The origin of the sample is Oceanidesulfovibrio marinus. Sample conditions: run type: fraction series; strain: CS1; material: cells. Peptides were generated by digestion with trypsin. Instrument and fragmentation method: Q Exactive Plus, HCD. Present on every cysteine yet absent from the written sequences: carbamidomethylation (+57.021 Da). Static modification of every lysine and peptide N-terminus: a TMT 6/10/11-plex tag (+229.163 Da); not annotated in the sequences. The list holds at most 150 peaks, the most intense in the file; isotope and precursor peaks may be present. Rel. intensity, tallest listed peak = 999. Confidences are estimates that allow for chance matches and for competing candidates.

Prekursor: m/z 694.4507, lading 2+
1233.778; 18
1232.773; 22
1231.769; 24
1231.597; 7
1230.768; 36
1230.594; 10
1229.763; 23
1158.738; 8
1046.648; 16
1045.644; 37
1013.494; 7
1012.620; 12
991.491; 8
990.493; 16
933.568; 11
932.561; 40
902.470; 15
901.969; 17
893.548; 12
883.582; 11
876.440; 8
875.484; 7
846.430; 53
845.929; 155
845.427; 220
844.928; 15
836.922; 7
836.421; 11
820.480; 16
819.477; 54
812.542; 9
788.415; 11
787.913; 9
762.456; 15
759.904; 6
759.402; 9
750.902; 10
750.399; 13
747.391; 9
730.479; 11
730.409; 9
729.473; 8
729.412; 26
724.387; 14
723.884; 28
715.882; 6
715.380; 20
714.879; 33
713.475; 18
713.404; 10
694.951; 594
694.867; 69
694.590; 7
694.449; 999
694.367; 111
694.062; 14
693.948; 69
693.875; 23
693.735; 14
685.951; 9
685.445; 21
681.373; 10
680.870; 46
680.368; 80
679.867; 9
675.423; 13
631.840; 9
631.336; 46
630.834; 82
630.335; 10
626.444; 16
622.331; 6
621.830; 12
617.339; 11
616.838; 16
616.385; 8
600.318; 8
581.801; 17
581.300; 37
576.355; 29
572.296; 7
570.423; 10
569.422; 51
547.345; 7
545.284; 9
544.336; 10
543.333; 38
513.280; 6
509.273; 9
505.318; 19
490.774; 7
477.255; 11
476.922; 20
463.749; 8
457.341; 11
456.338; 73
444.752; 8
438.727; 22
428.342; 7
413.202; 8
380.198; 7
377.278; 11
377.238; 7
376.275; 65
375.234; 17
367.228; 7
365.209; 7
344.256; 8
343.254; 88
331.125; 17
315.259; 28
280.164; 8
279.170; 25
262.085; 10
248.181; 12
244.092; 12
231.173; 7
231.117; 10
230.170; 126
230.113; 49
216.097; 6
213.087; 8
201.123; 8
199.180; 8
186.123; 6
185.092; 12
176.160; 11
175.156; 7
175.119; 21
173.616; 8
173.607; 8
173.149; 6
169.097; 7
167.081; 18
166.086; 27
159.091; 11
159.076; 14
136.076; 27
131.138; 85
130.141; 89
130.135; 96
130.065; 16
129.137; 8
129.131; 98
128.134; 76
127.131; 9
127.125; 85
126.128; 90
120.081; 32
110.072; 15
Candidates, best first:
#1 LLLGSVAEK (0.99)
Modified residues: only the fixed ones
Theoretical neutral mass: 1386.8852 Da
Error: +1.2 ppm
Matched intensity: 57%
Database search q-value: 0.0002
Annotated peaks: reporter 126.128, reporter 127.125, reporter 127.131, reporter 128.134, reporter 129.131, reporter 129.137, reporter 130.135, reporter 130.141, reporter 131.138, whole tag 230.170, whole tag isotope 231.173, a1 315.259, b1 343.254, b1 isotope 344.256, y1 376.275, y1 isotope 377.278, a2 428.342, b2 456.338, b2 isotope 457.341, y2 505.318, b3 569.422, b3 isotope 570.423, y3 576.355, b4 626.444, y4 675.423, precursor-H2O(2+) 685.445, precursor-H2O(2+) isotope 685.951, precursor(2+) 694.449, precursor(2+) isotope 694.951, b5 713.475, y5 762.456, b6 812.542, y6 819.477, y6 isotope 820.480, b7 883.582, y7 932.561, y7 isotope 933.568, b8 1012.620, y8 1045.644, y8 isotope 1046.648